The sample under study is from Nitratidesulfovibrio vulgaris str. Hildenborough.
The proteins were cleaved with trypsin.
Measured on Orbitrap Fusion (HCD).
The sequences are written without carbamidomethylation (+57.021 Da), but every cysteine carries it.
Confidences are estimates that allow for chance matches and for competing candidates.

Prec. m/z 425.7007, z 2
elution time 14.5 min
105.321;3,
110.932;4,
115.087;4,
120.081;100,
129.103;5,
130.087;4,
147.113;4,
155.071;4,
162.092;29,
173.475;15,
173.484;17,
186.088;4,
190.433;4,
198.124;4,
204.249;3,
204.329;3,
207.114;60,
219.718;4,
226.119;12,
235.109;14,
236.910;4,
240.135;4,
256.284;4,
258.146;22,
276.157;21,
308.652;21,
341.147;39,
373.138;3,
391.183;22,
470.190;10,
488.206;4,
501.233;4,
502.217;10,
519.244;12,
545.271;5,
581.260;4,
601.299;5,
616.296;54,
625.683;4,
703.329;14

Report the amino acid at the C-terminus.
K, that is, lysine.

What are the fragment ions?
147.11: y1; 276.16: y2; 391.18: y3; 519.24: y4; 616.30: y5; 308.65: y5++; 703.33: y6; 235.11: b2; 129.10: y1-H2O; 130.09: y1-NH3; 258.15: y2-H2O; 501.23: y4-H2O; 502.22: y4-NH3; 207.11: a2; 198.12: internal-PQ-CO; 226.12: internal-PQ; 341.15: internal-PQD; 373.14: internal-QDE; 470.19: internal-PQDE; 120.08: imm F

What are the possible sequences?
FSPQDEK - 99%

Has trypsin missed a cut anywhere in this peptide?
Zero missed sites.

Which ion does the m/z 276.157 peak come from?
You are looking at y2 at m/z 276.157, which corresponds to the last 2 residues (EK), charge 1+.

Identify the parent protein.
Radical SAM domain protein (DVUA0075, Q72WL4), residues 447 to 453.

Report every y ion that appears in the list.
y1, y2, y3, y4, y5 and y6.